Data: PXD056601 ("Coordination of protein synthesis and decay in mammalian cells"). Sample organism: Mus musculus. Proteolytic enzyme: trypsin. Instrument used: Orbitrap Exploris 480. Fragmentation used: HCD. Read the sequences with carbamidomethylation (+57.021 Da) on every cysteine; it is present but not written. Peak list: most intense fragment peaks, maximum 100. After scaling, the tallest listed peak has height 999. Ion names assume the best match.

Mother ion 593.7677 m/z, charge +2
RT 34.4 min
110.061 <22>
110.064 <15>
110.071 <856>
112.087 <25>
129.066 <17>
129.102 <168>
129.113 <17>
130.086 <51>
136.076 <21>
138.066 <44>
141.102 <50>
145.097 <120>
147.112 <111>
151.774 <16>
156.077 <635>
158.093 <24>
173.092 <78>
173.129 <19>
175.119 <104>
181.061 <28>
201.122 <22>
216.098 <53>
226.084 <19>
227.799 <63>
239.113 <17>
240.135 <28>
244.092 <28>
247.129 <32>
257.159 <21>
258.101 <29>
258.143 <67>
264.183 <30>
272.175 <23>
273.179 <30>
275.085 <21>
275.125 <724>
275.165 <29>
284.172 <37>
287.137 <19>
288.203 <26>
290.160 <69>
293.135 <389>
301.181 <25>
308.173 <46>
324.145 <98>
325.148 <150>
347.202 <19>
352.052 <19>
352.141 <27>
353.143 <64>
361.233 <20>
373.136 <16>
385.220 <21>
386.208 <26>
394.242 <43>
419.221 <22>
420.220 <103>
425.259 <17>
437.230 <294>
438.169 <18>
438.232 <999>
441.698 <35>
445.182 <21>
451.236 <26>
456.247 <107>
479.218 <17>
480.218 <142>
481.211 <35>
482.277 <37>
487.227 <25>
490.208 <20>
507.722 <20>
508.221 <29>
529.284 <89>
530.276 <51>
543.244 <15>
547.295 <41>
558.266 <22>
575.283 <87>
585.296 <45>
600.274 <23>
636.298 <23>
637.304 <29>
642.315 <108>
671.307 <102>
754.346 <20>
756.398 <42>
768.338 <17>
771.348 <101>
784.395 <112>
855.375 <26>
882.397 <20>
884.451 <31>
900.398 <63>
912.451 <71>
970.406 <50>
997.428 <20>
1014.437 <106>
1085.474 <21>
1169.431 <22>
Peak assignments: [(175.12, "y1 +R"), (288.20, "y2 +L"), (425.26, "y3 +H"), (482.28, "y4 +G"), (642.32, "y5 +C"), (771.35, "y6 +E"), (900.40, "y7 +E"), (1014.44, "y8 +N"), (507.72, "y8(2+)"), (1085.47, "y9 +A"), (543.24, "y9(2+)"), (173.09, "b2 +TA"), (287.14, "b3 +N"), (158.09, "y1-17"), (882.40, "y7-18"), (441.70, "y7-18(2+)"), (997.43, "y8-17"), (145.10, "a2"), (308.17, "internal GHL"), (373.14, "internal NEE"), (110.07, "imm(H)"), (112.09, "imm(R-17)"), (129.11, "imm(R)")]
Sequence: TANEECGHLR
P(correct): 99%
Calculated mass: 1185.5197 Da
Error: +1.0 ppm
Explained intensity: 23%
Bond coverage: 9 of 9
From protein: FYVE and coiled-coil domain-containing protein 1 (Fyco1, Q8VDC1)
Position in protein: 979-988
Order taken from the database: none